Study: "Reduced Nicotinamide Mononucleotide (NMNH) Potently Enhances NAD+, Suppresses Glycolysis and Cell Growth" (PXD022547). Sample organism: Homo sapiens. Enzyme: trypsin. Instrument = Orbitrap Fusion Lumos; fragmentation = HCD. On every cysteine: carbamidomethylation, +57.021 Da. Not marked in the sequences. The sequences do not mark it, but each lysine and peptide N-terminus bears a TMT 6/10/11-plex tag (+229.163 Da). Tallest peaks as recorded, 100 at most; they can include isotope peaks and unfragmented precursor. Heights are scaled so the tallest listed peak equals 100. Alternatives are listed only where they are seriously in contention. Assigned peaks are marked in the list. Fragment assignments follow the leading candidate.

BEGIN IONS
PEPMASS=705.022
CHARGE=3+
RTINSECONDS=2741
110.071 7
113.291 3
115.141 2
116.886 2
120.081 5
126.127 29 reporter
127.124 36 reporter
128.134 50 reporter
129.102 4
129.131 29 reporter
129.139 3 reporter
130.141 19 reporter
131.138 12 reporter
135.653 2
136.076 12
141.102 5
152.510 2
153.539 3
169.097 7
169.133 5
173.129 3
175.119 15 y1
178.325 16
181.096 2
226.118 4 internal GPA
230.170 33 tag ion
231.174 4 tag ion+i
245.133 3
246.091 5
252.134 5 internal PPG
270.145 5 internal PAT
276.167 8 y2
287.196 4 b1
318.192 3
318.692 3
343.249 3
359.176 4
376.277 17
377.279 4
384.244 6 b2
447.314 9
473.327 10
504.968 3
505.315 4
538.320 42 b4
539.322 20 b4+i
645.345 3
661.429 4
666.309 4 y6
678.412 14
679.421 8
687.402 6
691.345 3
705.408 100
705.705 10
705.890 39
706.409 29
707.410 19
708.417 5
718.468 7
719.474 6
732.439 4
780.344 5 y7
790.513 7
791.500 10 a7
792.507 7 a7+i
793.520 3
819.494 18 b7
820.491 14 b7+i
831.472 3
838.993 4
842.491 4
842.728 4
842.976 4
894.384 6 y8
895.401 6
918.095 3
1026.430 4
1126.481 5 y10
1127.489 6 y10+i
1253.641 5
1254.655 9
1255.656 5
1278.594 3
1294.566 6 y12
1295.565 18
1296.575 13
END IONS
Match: GPPGPALPATMNNSSSETR, probability 0.99
Modifications: only the fixed ones; Formula: C85[13C]4H146N25[15N]O31S; Theoretical neutral mass: 2112.0473 Da; Intensity explained: 45%; Bonds covered: 10 of 18; Species: Homo sapiens